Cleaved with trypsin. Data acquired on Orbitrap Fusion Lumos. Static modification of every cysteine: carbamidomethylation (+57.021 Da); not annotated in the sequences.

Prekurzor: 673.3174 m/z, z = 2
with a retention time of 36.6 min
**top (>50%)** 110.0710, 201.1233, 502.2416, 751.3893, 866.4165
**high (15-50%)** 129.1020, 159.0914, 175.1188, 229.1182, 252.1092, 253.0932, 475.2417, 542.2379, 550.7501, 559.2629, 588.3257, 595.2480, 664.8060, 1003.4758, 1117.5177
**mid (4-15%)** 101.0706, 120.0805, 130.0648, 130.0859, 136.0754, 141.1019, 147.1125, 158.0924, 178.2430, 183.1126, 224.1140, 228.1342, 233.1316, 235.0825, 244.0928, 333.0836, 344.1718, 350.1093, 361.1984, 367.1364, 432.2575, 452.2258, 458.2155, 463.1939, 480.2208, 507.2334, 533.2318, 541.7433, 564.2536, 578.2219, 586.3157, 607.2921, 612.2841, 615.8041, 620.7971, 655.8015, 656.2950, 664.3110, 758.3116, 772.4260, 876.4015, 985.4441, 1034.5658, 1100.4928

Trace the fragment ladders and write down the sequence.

For precursor m/z 673.3174 and charge 2+: neutral mass 1344.620 Da.

In the y series, reading runs from the C-terminus and begins at water plus a proton (19.018):
y1 175.1188: +156.1010 = R
y2 361.1984: +186.0796 = W
y3 475.2417: +114.0433 = N
y4 588.3257: +113.0840 = L/I
y5 751.3893: +163.0636 = Y
y6 866.4165: +115.0272 = D
y7 1003.4758: +137.0593 = H
y8 1117.5177: +114.0419 = N
The whole peptide (MH+) lies 228.11 above the last y ion, matching possibly D + L/I, or E + V, or M + P

b ladder, read from the N-terminal end, beginning with a proton (1.007):
b2 229.1182: +228.1109 = possibly D + L/I, or E + V, or M + P
b4 480.2208: +251.1026 = possibly H + N
b5 595.2480: +115.0272 = D
b6 758.3116: +163.0636 = Y
b8 985.4441: +227.1325 = possibly A + R, or L/I + N, or Q + V
Taking water and the last b ion from MH+ leaves 342.17 = possibly R + W

So far the sequence reads <228.1109>NHDYLNWR, with masses in place of the unread parts. L stands for leucine or isoleucine, which have the same mass.

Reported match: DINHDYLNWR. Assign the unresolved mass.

228.1109: DI, 228.111 by calculation
Its calculated mass is 1344.621 Da, and the precursor gives 1344.620.

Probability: 99%
Fragment ions: 175.12 [y1+] | 361.20 [y2+] | 475.24 [y3+] | 588.33 [y4+] | 751.39 [y5+] | 866.42 [y6+] | 1003.48 [y7+] | 502.24 [y7++] | 1117.52 [y8+] | 559.26 [y8++] | 615.80 [y9++] | 229.12 [b2+] | 480.22 [b4+] | 595.25 [b5+] | 758.31 [b6+] | 985.44 [b8+] | 158.09 [y1-NH3+] | 344.17 [y2-NH3+] | 458.22 [y3-NH3+] | 1100.49 [y8-NH3+] | 550.75 [y8-NH3++] | 607.29 [y9-NH3++] | 463.19 [b4-NH3+] | 578.22 [b5-NH3+] | 201.12 [a2+] | 452.23 [a4+] | 664.31 [parent-H2O++] | 664.81 [parent-NH3++] | 224.11 [int. NH-CO] | 228.13 [int. IN] | 252.11 [int. NH] | 253.09 [int. HD] | 367.14 [int. NHD] | 110.07 [imm H] | 136.08 [imm Y] | 159.09 [imm W]